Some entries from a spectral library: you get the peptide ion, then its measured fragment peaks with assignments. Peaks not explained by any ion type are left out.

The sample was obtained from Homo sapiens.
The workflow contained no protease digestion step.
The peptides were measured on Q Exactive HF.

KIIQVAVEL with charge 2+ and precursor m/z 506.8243
BEGIN PEAKS
moz 72.081; i 708; assignment V immonium
moz 84.044; i 172; assignment E-H2O immonium
moz 84.081; i 328; assignment K-NH3 immonium
moz 86.097; i 999; assignment L/I immonium
moz 101.108; i 59; assignment a1
moz 102.055; i 302; assignment E immonium
moz 132.102; i 688; assignment y1
moz 243.133; i 769; assignment y2-H2O
moz 261.145; i 95; assignment y2
moz 270.181; i 64; assignment internal-VAV
moz 327.222; i 61; assignment b6^2
moz 341.219; i 61; assignment internal-IQV
moz 355.272; i 64; assignment b3
moz 483.328; i 96; assignment b4
moz 582.398; i 157; assignment b5
moz 625.434; i 62; assignment a6
moz 653.433; i 264; assignment b6
moz 752.499; i 220; assignment b7
moz 881.540; i 82; assignment b8
END PEAKS
Assignment confidence: 0.98